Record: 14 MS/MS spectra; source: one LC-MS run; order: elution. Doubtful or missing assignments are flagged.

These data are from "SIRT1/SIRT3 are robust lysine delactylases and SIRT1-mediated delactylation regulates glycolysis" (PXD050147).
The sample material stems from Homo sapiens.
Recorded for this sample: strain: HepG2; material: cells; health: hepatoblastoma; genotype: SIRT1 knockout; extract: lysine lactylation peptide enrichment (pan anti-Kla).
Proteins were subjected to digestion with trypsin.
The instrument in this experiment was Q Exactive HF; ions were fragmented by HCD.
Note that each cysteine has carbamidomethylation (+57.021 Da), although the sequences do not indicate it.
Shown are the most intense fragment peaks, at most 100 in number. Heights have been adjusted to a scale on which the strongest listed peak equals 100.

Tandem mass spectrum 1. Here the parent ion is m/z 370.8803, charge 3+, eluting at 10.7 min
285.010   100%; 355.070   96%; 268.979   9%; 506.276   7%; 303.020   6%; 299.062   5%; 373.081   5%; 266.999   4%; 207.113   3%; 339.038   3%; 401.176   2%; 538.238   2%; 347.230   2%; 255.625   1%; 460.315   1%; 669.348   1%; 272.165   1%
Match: RDEHLLK[Lactyl]K
Conf.: very weak
Measured neutral mass: 1109.619 Da
Identified fragments:
ion	m/z
y2+	347.230
b3+	401.176
y3+	460.315
b4+	538.238

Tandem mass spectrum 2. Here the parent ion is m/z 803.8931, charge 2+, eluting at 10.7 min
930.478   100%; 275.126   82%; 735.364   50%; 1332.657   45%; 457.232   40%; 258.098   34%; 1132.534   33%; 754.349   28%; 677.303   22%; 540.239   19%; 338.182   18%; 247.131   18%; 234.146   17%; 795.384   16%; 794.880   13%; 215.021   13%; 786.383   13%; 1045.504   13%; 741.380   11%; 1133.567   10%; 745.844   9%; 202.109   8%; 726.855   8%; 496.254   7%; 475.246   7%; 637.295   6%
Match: HHK[Lactyl]SDPYSTGHLR
Conf.: weak
Measured neutral mass: 1605.772 Da
Identified fragments:
ion	m/z
a2+	247.131
b2+	275.126
HK[Lactyl] internal	338.182
b3-H2O+	457.232
b3+	475.246
HK[Lactyl]SD internal	540.239
b5+	677.303
y12-NH3++	726.855
y12++	735.364
precursor-H2O++	794.880
precursor-NH3++	795.384
y8+	930.478
y9+	1045.504
y10+	1132.534
y11+	1332.657

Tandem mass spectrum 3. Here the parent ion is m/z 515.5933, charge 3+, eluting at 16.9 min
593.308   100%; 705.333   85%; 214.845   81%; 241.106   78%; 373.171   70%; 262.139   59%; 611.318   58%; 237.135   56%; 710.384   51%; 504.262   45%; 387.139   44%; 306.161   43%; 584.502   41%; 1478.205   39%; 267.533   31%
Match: VHSK[Lactyl]SVESNIEDK isolated at M+1
Conf.: strong
Matched intensity: 64% | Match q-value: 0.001 | Measured neutral mass: 1543.758 Da (M+1 peak) | Residues the ladder does not order: V1-H2, S3-S5, S8-N9, I10-E11, D12-K13
Identified fragments:
ion	m/z
b2+	237.135
y2+	262.139
b5++	306.161
y3-H2O+	373.171
y4+	504.262
b5-H2O+	593.308
b5+	611.318
y6+	705.333
b6+	710.384

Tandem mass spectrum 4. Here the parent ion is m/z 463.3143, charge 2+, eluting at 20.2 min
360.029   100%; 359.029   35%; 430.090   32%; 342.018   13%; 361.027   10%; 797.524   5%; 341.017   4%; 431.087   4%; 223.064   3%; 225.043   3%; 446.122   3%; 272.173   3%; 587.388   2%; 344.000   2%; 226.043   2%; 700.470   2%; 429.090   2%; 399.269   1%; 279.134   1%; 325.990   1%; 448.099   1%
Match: KPIVLK[Lactyl]R
Conf.: weak
Measured neutral mass: 924.614 Da
Identified fragments:
ion	m/z
y6++	399.269
y4+	587.388
y5+	700.470
y6+	797.524

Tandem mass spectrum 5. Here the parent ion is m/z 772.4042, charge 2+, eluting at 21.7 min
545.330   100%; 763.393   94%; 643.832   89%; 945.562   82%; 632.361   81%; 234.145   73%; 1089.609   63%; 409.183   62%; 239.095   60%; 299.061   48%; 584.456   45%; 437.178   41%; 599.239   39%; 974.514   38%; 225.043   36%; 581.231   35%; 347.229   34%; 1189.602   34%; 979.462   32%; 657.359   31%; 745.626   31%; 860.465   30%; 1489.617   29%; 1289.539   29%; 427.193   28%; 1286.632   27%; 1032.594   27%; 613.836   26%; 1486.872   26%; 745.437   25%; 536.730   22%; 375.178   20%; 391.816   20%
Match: ETSHGSPTVTK[Lactyl]LSK
Conf.: strong
Matched intensity: 40% | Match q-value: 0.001 | Measured neutral mass: 1542.794 Da | Residues the ladder does not order: E1-T2, P7-K11, S13-K14
Identified fragments:
ion	m/z
y2+	234.145
y3+	347.229
b4-H2O+	437.178
b6-H2O+	581.231
b6+	599.239
y11++	613.836
y12++	657.359
precursor-H2O++	763.393
y8+	945.562
b10-H2O+	979.462
y9+	1032.594
y10+	1089.609

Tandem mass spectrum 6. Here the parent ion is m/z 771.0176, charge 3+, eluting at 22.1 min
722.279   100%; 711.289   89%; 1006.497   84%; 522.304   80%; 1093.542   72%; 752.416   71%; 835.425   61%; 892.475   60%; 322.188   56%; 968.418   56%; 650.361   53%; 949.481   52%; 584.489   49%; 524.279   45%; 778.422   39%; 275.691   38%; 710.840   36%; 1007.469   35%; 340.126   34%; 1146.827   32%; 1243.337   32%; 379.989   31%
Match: GSSGSPAHAESYSSGGGGQQK[Lactyl]FR
Conf.: weak
Measured neutral mass: 2310.031 Da
Identified fragments:
ion	m/z
y2+	322.188
y3+	522.304
y4+	650.361
y5+	778.422
y7+	892.475
y8+	949.481
b11+	968.418
y9+	1006.497
y10+	1093.542

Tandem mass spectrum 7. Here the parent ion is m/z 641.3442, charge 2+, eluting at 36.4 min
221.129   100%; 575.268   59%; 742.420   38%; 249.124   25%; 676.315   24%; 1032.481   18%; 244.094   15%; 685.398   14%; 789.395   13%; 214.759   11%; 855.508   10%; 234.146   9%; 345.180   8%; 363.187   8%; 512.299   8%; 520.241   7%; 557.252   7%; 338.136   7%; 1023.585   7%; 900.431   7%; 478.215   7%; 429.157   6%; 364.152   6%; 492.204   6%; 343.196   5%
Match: EEPALGPAK[Lactyl]AAR
Conf.: very weak
Measured neutral mass: 1280.674 Da
Identified fragments:
ion	m/z
b3-H2O+	338.136
y10++	512.299
y6+	685.398
y7+	742.420
y8+	855.508
y10+	1023.585

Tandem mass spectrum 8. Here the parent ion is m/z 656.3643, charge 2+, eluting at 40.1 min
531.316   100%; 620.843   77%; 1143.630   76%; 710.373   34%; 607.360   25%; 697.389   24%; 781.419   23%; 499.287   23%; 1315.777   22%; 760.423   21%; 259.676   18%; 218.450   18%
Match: none found
Measured neutral mass: 1310.714 Da

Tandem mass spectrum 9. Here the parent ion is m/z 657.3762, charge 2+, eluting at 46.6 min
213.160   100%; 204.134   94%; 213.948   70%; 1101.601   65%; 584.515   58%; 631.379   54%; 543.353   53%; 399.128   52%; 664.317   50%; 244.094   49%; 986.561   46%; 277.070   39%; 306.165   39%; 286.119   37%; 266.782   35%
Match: LVDQNLNK[Lactyl]IGK
Conf.: weak
Measured neutral mass: 1312.738 Da
Identified fragments:
ion	m/z
y2+	204.134
b2+	213.160
DQ internal	244.094
y5+	631.379
y8+	986.561
y9+	1101.601

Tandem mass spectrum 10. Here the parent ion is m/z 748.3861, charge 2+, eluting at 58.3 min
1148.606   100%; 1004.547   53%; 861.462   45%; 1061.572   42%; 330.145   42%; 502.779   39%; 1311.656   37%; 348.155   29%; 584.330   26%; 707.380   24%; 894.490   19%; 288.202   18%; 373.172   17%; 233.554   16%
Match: SPYSGPK[Lactyl]FNSAIR
Conf.: moderate
Measured neutral mass: 1494.758 Da
Identified fragments:
ion	m/z
y2+	288.202
b3-H2O+	330.145
b3+	348.155
y8++	502.779
y6+	707.380
y8+	1004.547
y9+	1061.572
y10+	1148.606
y11+	1311.656

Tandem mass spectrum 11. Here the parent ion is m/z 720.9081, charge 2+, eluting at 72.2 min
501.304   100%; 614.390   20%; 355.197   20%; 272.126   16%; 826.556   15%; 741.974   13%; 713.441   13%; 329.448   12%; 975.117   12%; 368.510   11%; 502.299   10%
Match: GVDASNALVLPGK[Lactyl]K
Conf.: very weak
Measured neutral mass: 1439.802 Da
Identified fragments:
ion	m/z
b3+	272.126
PGK[Lactyl] internal	355.197
y4+	501.304
y5+	614.390
y7+	826.556

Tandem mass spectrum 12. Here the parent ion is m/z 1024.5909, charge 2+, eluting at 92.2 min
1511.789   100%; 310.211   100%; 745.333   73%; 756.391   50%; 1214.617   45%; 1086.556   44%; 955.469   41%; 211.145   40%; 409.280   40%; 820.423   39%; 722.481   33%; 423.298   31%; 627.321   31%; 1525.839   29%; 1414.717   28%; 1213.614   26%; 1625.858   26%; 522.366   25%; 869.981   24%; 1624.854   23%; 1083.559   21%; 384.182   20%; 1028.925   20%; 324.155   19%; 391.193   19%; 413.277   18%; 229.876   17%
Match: LPVIVK[Lactyl]LEKPLPENEEK isolated at M+1
Conf.: strong
Matched intensity: 51% | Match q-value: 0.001 | Measured neutral mass: 2047.167 Da (M+1 peak) | Residues the ladder does not order: L1-P2, L7-E8, P10-L11, P12-K17
Identified fragments:
ion	m/z
b2+	211.145
b3+	310.211
PVIV internal	409.280
IVK[Lactyl] internal	413.277
b4+	423.298
b5+	522.366
b6+	722.481
y6+	745.333
y8+	955.469
y9+	1083.559
y12+	1525.839
y13+	1624.854
y13+ isotope	1625.858

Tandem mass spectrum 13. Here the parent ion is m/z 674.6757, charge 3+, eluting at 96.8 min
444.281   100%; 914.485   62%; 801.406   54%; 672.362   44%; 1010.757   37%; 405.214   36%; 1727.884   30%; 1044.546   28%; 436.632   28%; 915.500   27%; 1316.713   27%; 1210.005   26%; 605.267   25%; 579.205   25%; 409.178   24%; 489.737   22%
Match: K[Lactyl]GFSEGLWEIENNPTVK isolated at M+2
Conf.: weak
Measured neutral mass: 2021.005 Da (M+2 peak)
Identified fragments:
ion	m/z
b3+	405.214
y4+	444.281
y6+	672.362
y7+	801.406
y8+	914.485

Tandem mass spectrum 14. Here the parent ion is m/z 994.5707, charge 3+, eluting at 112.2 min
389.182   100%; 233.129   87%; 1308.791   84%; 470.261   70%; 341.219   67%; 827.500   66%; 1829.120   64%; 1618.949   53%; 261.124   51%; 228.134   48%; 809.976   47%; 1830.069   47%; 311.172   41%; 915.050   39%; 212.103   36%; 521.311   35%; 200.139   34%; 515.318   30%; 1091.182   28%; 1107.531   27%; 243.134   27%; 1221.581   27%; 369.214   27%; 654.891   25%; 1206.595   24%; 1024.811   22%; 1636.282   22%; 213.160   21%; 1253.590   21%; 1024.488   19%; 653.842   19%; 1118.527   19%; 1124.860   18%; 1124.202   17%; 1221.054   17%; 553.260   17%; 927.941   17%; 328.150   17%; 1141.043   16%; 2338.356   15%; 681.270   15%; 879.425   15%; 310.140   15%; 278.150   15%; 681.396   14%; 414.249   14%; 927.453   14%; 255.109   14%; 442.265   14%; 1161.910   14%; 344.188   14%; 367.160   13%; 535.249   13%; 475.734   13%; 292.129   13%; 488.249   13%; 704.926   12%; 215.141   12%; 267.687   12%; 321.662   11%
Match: NLLEISGPETVPLPNVPSIALPSKPAK[Lactyl]K
Conf.: very weak
Measured neutral mass: 2980.690 Da
Identified fragments:
ion	m/z
a2+	200.139
b2+	228.134
PET-H2O internal	310.140
PNV internal	311.172
PET internal	328.150
b3+	341.219
PAK[Lactyl] internal	369.214
y7++	414.249
a4+	442.265
b4+	470.261
y4+	515.318
PLPNV internal	521.311
y12++	654.891
PSKPAK[Lactyl] internal	681.396
y15++	809.976
y7+	827.500
y17++	915.050
y12+	1308.791
y15+	1618.949